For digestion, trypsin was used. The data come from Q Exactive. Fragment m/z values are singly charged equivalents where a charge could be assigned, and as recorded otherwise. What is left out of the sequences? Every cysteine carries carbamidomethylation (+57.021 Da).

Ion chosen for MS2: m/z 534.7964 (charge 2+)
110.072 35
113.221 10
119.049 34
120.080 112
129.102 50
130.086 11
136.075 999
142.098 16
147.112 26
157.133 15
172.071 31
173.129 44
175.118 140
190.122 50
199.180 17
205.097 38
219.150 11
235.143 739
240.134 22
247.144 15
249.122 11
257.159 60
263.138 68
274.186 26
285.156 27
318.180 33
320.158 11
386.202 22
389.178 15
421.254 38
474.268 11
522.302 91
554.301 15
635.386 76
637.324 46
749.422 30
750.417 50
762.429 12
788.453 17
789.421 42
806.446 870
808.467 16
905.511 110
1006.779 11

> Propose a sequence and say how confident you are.
YVGNLTFVR
ID confidence: firm

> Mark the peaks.
120.080 [imm F] | 136.075 [imm Y] | 172.071 [internal GN] | 175.118 [y1] | 219.150 [internal FV-CO] | 235.143 [a2] | 247.144 [internal FV] | 249.122 [internal TF] | 257.159 [y2-NH3] | 263.138 [b2] | 274.186 [y2] | 285.156 [internal GNL] | 320.158 [b3] | 386.202 [internal GNLT] | 421.254 [y3] | 522.302 [y4] | 635.386 [y5] | 749.422 [y6] | 789.421 [y7-NH3] | 806.446 [y7] | 905.511 [y8]

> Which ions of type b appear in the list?
b2 and b3.